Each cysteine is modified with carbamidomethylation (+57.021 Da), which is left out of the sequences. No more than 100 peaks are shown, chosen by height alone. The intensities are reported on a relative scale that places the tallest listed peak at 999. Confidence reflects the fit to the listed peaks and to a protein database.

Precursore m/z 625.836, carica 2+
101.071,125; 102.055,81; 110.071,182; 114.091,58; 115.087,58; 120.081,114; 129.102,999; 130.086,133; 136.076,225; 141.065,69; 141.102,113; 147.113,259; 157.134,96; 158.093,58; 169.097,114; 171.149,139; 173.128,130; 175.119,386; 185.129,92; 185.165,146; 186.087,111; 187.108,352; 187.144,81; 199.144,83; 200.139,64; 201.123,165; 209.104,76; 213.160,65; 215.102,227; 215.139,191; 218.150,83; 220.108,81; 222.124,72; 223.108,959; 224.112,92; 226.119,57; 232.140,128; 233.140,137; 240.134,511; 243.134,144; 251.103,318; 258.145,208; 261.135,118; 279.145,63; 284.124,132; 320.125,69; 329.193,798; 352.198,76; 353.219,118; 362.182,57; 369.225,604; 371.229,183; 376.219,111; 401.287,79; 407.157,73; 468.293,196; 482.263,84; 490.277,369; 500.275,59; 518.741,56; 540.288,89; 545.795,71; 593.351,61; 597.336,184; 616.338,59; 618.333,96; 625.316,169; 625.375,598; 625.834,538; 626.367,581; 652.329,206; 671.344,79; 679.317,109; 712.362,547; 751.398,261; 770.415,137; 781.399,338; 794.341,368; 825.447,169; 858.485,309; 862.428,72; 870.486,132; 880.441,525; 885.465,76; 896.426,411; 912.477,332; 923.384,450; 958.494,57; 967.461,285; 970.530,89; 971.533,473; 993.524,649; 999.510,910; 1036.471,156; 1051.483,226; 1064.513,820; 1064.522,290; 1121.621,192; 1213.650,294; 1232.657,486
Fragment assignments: immonium Q = 101.071, a1 = 102.055, immonium F = 120.081, y1-H2O = 129.102, y1-NH3 = 130.086, y1 = 147.113, b2-H2O = 240.134, b2 = 258.145, b3-H2O = 353.219, b3 = 371.229, y3 = 376.219, b4-H2O = 482.263, b4 = 500.275, prec^2 = 625.834, y5 = 652.329, y6 = 751.398, y7-H2O = 862.428, y7 = 880.441, b8-H2O = 958.494, y8 = 993.524, y9 = 1121.621
Proposed peptide: EKLEVEFTQK (0.99)
Chemical formula: C56H91N13O19
Intensity explained: 24%
Backbone bonds with an ion: 7 of 9
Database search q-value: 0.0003
Precursor neutral mass: 1249.657 Da
Order not fixed by the main ion series: E6-F7, T8-Q9

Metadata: Species sampled: Nicotiana benthamiana. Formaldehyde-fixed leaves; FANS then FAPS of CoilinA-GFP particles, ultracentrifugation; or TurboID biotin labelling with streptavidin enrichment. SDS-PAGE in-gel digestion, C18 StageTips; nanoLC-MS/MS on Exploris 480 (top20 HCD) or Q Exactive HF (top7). Recorded for this sample: material: leaf nuclear fractions and isolated Cajal bodies; extract: fluorescence-activated sorted nuclei and particles, crosslink reversed; method: label-free, Orbitrap Exploris 480, top20 HCD; pooled peak list. enzyme=trypsin. Fragments with a clear isotope pattern were recalculated as singly charged ions.